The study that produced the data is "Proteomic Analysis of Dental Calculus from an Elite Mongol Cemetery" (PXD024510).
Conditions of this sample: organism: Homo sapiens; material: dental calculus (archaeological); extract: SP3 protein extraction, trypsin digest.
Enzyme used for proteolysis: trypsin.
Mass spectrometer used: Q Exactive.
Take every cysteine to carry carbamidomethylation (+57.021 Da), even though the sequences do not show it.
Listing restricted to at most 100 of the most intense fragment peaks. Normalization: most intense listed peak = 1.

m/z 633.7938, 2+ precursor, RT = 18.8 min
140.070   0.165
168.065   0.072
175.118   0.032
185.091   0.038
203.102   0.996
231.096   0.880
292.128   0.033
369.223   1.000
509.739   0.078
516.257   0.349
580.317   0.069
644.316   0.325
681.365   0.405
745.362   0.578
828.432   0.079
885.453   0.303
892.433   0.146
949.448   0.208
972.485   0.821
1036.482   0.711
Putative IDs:
#1 TESGFTQM(ox)PPR (almost certain)
Precursor error: +1.6 ppm
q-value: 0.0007
Labelled peaks: y1 +R (175.118), y3 +PP (369.223), y4 +M(ox) (516.257), y5 +Q (644.316), y6 +T (745.362), y7 +F (892.433), y8 +G (949.448), y9 +S (1036.482), b2 +TE (231.096), y5-64 (580.317), y6-64 (681.365), y7-64 (828.432), y8-64 (885.453), y9-64 (972.485), y9-18^2 (509.739), a2 (203.102), internal SGF (292.128)